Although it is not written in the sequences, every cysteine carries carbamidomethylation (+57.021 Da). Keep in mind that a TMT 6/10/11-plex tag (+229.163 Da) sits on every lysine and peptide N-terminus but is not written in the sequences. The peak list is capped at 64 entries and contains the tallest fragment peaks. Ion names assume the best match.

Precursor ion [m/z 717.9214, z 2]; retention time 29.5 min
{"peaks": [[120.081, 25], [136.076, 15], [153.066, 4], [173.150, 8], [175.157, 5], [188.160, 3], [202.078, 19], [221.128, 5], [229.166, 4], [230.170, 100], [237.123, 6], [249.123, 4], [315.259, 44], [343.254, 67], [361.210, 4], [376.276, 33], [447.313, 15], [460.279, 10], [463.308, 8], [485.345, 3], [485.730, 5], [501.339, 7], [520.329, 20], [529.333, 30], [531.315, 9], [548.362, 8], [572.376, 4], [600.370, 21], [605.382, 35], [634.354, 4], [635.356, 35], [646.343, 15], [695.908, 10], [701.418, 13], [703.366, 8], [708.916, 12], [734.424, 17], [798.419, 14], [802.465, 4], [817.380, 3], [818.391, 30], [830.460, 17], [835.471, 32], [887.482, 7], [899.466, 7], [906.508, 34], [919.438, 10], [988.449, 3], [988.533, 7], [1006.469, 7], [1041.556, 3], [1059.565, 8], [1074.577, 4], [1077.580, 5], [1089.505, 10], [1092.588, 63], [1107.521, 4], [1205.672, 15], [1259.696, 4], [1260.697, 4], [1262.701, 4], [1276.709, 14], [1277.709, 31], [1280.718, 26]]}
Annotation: y1 (376.276); y2 (447.313); y3 (548.362); y4 (605.382); y5 (734.424); y6 (835.471); y7 (906.508); y8 (1092.588); b1 (343.254); b2 (529.333); b3 (600.370); b4 (701.418); b5 (830.460); b6 (887.482); b7 (988.533); b8 (1059.565); y8-H2O (1074.577); b8-H2O (1041.556); a1 (315.259); a2 (501.339); a3 (572.376); a5 (802.465); precursor-H2O(2+) (708.916); whole tag (230.170)
Best match: IWATEGTAK
Estimated probability: 99%
Modifications: only the fixed ones; Molecular formula: C60[13C]8H109N13[15N]2O18; Cleavages seen: 8 of 8; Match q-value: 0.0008; Precursor neutral mass: 1433.828 Da

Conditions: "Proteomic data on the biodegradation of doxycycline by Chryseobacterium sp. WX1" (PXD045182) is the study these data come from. Species of origin: Chryseobacterium sp. P567. Conditions of this sample: strain: WX1; material: cells; time: 24 h; medium: doxycycline degradation medium. Proteolysis: trypsin. MS/MS on Orbitrap Exploris 480, fragmentation by HCD.